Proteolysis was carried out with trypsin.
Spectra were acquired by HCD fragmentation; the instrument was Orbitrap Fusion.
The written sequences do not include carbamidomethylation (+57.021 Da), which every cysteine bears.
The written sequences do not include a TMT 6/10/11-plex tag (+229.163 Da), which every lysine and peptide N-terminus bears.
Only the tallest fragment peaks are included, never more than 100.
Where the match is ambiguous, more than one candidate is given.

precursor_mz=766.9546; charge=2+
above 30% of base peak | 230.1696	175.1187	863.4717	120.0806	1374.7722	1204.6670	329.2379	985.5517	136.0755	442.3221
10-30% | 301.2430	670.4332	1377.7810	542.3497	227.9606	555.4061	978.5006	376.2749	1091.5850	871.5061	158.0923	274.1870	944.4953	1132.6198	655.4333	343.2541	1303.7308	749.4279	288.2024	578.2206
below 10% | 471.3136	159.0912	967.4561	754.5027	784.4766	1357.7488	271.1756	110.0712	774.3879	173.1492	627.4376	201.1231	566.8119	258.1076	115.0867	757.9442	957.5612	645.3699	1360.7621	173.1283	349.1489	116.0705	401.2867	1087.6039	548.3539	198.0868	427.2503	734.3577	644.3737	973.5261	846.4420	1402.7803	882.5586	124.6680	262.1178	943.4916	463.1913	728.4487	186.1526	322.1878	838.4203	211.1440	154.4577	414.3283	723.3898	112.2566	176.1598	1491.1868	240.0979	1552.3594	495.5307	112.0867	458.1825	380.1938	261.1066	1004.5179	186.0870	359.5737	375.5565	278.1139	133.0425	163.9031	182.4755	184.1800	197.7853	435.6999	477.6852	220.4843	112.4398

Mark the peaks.
175.12 → y1
288.20 → y2
401.29 → y3
548.35 → y4
749.43 → y6
863.47 → y7
978.50 → y8
1091.59 → y9
1204.67 → y10
329.24 → b1
442.32 → b2
555.41 → b3
670.43 → b4
784.48 → b5
871.51 → b6
985.55 → b7
1132.62 → b8
158.09 → y1-NH3
271.18 → y2-NH3
645.37 → y5-NH3
846.44 → y7-NH3
301.24 → a1
414.33 → a2
957.56 → a7
757.94 → prec-H2O++
262.12 → int(NF)
349.15 → int(SNF)
463.19 → int(NSNF)
112.09 → immonium R-NH3
120.08 → immonium F
230.17 → cleaved tag

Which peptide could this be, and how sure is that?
{"VLLDNSNFILR": "99%"}